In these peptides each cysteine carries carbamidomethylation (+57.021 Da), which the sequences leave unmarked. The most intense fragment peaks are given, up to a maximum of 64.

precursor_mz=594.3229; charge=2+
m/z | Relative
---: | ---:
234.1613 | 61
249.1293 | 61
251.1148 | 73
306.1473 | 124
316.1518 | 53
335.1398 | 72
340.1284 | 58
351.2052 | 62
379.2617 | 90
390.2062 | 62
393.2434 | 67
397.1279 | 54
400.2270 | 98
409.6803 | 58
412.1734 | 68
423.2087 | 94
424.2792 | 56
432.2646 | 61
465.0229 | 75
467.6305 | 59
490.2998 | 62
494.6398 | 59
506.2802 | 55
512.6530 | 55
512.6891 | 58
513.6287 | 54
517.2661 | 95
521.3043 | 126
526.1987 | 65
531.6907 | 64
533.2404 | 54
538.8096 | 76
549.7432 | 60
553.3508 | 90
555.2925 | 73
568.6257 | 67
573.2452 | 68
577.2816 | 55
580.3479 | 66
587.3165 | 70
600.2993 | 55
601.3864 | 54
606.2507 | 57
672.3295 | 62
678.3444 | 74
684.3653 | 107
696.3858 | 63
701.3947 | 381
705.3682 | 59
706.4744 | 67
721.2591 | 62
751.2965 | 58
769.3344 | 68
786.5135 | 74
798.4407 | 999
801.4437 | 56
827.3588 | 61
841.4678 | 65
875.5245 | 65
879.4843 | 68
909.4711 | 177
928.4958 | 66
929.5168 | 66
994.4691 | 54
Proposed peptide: FIEPPVLNMK
Est. probability: 0.60
Measured neutral mass: 1186.631 Da
Matched peaks: 351.2052 y6++, 390.2062 b3, 521.3043 int. PPVLN, 555.2925 int. PVLNM, 587.3165 y5-NH3, 684.3653 y6-NH3, 701.3947 y6, 798.4407 y7, 909.4711 y8-H2O

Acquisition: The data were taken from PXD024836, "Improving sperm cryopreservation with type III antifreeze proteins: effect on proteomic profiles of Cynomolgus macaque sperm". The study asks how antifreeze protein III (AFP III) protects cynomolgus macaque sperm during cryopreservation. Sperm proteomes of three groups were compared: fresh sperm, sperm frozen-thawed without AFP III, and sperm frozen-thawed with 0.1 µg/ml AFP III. The enzyme used for digestion was trypsin. Instrument used: timsTOF Pro.